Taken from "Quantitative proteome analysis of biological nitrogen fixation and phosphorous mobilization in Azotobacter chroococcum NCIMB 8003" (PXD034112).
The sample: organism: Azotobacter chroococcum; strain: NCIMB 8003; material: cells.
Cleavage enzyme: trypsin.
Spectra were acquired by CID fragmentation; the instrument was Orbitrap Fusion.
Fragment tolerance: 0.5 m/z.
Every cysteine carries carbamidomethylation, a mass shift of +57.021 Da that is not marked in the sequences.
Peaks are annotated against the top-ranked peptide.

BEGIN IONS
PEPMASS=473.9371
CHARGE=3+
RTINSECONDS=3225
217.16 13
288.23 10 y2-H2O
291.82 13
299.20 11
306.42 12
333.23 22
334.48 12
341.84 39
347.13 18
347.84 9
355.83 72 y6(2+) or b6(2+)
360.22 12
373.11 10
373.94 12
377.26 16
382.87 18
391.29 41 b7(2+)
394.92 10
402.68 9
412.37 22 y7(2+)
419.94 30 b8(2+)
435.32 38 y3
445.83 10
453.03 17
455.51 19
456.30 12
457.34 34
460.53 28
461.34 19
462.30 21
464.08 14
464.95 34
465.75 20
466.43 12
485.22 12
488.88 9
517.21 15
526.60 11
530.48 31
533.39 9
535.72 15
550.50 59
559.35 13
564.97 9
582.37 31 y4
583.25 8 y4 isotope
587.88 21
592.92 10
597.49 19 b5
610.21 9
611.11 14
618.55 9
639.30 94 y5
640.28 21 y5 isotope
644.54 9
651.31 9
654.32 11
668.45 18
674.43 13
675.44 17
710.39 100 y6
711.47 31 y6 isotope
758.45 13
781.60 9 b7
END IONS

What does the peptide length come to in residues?
A total of 12 residues.

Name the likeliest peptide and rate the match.
1) IKNQLLAGFEMR (0.99)

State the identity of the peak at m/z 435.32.
Identity of m/z 435.32: y3 - the last 3 residues (EMR), charge 1+.

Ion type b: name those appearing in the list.
b5, b7 and b8.

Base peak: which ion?
The ion y6 gives the peak at m/z 710.39; it corresponds to the last 6 residues (AGFEMR), charge 1+.